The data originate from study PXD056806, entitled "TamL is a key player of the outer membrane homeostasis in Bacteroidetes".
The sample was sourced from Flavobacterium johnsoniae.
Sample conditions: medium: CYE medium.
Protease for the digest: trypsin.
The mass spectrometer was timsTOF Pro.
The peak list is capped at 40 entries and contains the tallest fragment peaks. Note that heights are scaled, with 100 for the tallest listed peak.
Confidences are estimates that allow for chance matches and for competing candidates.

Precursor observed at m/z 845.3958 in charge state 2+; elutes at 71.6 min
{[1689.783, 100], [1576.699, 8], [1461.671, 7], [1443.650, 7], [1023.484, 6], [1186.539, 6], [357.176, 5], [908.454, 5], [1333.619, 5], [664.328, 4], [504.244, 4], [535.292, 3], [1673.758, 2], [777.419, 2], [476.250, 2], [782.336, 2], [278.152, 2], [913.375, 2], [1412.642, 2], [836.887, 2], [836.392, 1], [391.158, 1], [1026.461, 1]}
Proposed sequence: IDQFYDMIEKEMK (prob. 99%)
Mods: none; Elemental formula: C75H116N16O24S2; Theoretical neutral mass: 1688.7790 Da; Share of listed intensity explained: 99%; Bonds covered: 10 of 12; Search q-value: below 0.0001; Observed mass: 1688.777 Da; Order not shown by the fragments: K10-E11, M12-K13
What each peak is: 278.15 -> y2; 535.29 -> y4; 664.33 -> y5; 777.42 -> y6; 908.45 -> y7; 1023.48 -> y8; 1186.54 -> y9; 1333.62 -> y10; 1461.67 -> y11; 1576.70 -> y12; 357.18 -> b3; 504.24 -> b4; 782.34 -> b6; 913.38 -> b7; 1026.46 -> b8; 1412.64 -> b11; 1443.65 -> y11-H2O; 476.25 -> a4; 836.39 -> precursor-H2O++; 836.89 -> precursor-NH3++; 1689.78 -> precursor; 391.16 -> int(DQF)